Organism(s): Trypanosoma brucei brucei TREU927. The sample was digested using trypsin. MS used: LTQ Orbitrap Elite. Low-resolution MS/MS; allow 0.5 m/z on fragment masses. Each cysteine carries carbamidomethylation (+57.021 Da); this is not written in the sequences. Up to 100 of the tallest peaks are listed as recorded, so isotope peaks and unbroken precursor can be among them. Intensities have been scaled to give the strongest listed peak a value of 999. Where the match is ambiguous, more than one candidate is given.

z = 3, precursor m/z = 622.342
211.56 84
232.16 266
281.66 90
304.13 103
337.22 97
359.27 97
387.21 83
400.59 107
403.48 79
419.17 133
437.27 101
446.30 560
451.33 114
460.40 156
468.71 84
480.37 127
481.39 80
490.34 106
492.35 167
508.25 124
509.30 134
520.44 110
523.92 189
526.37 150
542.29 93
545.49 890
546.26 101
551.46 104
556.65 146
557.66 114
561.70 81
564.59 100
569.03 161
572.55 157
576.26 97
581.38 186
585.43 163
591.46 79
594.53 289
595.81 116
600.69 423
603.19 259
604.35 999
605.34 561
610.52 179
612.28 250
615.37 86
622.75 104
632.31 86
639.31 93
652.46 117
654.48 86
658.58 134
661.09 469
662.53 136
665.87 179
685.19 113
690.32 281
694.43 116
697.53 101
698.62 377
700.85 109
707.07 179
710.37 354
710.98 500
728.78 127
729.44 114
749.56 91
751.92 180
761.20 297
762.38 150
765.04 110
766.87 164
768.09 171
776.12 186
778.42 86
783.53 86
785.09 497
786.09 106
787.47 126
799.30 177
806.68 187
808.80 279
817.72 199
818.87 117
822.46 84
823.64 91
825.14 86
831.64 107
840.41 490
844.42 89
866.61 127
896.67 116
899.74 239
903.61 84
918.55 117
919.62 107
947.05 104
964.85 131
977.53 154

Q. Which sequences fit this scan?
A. SVAELVHEVNELVTLGR 0.99

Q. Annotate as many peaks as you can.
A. 232.16 is y2 | 446.30 is y4 | 545.49 is y5 | 658.58 is y6 | 787.47 is y7 | 451.33 is y8++ | 840.41 is y15++ | 387.21 is b4 | 604.35 is b11++ | 661.09 is b12++ | 710.37 is b13++ | 761.20 is b14++ | 817.72 is b15++

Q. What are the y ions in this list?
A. y2, y4, y5, y6, y7, y8 and y15.